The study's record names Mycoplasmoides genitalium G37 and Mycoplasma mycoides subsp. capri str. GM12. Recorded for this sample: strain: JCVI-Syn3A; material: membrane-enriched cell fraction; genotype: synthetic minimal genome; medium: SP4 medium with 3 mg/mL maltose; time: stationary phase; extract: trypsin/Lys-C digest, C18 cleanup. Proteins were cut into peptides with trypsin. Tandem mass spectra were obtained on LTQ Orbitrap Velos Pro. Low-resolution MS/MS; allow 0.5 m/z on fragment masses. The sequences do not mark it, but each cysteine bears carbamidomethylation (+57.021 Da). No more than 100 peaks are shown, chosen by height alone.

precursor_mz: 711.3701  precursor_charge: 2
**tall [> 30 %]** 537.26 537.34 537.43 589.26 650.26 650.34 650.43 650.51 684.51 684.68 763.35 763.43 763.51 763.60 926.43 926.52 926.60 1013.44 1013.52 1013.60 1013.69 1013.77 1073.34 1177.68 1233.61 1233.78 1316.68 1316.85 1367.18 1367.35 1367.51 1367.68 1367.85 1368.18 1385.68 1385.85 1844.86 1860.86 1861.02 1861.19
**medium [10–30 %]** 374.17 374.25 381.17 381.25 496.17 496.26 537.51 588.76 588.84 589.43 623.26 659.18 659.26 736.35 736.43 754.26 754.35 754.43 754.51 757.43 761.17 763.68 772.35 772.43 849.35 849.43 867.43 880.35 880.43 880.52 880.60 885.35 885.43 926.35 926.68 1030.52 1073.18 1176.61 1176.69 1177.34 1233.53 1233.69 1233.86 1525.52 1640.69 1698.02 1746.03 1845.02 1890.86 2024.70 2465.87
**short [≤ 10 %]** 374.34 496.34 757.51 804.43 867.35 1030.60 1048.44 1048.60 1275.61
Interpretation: STGYSYIIYNLK
Probability: 99%
Mods: none
Elemental formula: C67H100N14O20
Calculated monoisotopic mass: 1420.7238 Da
Precursor error: +1.3 ppm
From protein: DEAD/DEAH box helicase family protein (TS59_0518, A0AAE2EJ01)
Residues the ladder does not order: S1-T2, N10-L11
Matched peaks: 374.25 y3 | 381.17 a4 | 496.26 b5 | 537.26 y4 | 589.26 y9++ | 650.34 y5 | 659.26 b6 | 754.43 b7-H2O | 763.51 y6 | 772.43 b7 | 867.43 b8-H2O | 885.43 b8 | 926.52 y7 | 1013.60 y8 | 1030.52 b9-H2O | 1048.60 b9 | 1176.69 y9 | 1233.78 y10 | 1275.61 b11